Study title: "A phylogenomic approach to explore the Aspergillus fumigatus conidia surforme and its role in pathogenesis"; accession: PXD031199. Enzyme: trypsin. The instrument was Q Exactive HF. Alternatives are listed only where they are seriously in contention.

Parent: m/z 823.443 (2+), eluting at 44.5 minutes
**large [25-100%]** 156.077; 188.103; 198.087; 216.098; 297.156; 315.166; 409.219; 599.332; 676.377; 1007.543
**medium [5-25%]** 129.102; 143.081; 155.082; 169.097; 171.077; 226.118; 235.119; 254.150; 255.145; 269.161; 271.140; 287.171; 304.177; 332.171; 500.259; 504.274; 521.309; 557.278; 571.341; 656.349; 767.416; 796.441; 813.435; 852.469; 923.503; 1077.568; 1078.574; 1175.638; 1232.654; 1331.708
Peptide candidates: {"NTVVGPAPPHPAVPGVH": 0.99}
Mods: none
Calculated mass: 1644.8736 Da
Explained intensity: 81%
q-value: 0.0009
Stretches of unproven order: N1-T2, P11-V13, P14-G15
Annotation:
y1 +H 156.077
y2 +V 255.145
y4 +PG 409.219
y7 +PAV 676.377
y8 +H 813.435
y10 +PP 1007.543
y10++ 504.274
y11 +A 1078.574
y12 +P 1175.638
y13 +G 1232.654
b2 +NT 216.098
b3 +V 315.166
b2-H2O 198.087
b3-H2O 297.156
a2 188.103
a3 287.171
internal GP 155.082
internal PA 169.097
internal GPA 226.118
internal PH 235.119
internal VGP 254.150
internal PPH 332.171
internal PAPPH 500.259
internal PAVPGV 521.309
internal PPHPAV 599.332